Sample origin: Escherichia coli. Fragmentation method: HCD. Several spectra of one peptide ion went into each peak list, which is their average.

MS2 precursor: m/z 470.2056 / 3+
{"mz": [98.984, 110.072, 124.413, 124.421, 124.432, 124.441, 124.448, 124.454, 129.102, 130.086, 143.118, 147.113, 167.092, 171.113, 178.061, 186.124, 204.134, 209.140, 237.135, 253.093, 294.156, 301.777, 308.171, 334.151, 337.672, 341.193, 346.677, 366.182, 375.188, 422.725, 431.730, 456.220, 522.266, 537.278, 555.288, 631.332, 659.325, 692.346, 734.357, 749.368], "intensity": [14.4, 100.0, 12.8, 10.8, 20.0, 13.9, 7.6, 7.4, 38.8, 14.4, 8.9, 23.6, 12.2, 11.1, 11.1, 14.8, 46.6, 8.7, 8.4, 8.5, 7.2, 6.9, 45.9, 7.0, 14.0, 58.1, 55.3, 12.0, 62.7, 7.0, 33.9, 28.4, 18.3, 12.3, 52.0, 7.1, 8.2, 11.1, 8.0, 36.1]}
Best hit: IIT(ph)T(ph)AGHVDHGK 99%
Modifications: phosphorylation on T3 and phosphorylation on T4; Cleavages seen: 7 of 11; Order not fixed by the main ion series: I1-A5
What each peak is: 110.072 is imm H | 129.102 is y1-H2O | 130.086 is y1-NH3 | 147.113 is y1 | 186.124 is y2-H2O | 204.134 is y2 | 209.140 is internal HV-CO | 237.135 is internal HV | 253.093 is internal DH | 294.156 is internal GHV | 337.672 is y6-H2O(2+) | 341.193 is y3 | 346.677 is y6(2+) | 366.182 is y7-H2O(2+) | 375.188 is y7(2+) | 456.220 is y4 | 537.278 is y5-H2O | 555.288 is y5 | 692.346 is y6 | 749.368 is y7